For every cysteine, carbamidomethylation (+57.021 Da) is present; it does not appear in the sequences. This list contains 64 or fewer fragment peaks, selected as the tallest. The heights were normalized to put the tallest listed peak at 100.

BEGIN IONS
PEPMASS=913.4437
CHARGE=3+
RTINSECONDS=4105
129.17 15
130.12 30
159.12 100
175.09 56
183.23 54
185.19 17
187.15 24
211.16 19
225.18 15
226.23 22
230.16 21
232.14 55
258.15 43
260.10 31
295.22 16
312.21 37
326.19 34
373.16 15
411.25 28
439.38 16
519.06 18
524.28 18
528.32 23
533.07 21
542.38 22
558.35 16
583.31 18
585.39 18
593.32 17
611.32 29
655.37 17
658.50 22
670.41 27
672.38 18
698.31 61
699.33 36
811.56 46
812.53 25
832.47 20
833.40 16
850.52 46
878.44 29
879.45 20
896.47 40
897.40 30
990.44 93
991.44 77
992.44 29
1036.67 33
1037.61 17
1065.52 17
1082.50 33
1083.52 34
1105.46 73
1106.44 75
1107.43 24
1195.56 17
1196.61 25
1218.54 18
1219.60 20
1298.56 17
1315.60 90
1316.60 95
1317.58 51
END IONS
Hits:
1) CVLTHSPTWIIDPIDGTCNFVHR (99%)
Theoretical neutral mass: 2737.3105 Da; Precursor mass error: -0.4 ppm; Share of listed intensity explained: 49%; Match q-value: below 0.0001; Protein's organism: Homo sapiens; Precursor neutral mass: 2737.309 Da; Order not shown by the fragments: C1-V2, T4-H5, P7-T8, I11-D12, G16-T17
Peak annotations: 175.09 y1, 312.21 y2, 411.25 y3, 558.35 y4, 672.38 y5, 832.47 y6, 990.44 y8, 1105.46 y9, 1218.54 y10, 1315.60 y11, 658.50 y11 2+, 439.38 y11 3+, 260.10 b2, 373.16 b3, 611.32 b5, 698.31 b6, 896.47 b8, 1082.50 b9, 1195.56 b10, 295.22 y2-NH3, 1298.56 y11-NH3, 593.32 b5-H2O, 878.44 b8-H2O, 232.14 a2, 583.31 a5, 159.12 W immonium, 699.33 b6 13C, 879.45 b8-H2O 13C, 897.40 b8 13C

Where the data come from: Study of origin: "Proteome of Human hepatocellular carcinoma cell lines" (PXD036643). The sample was sourced from Homo sapiens. Experimental condition: run type: fraction series; strain: HCCLM3; material: cultured cells; health: hepatocellular carcinoma; medium: DMEM with 10% fetal bovine serum; extract: whole-cell lysate tryptic peptides, high-pH reversed-phase fractionated; fraction: 1. The digesting enzyme was trypsin. Acquisition: HCD on Q Exactive HF. The fragment scans are low resolution (about ±0.5 m/z).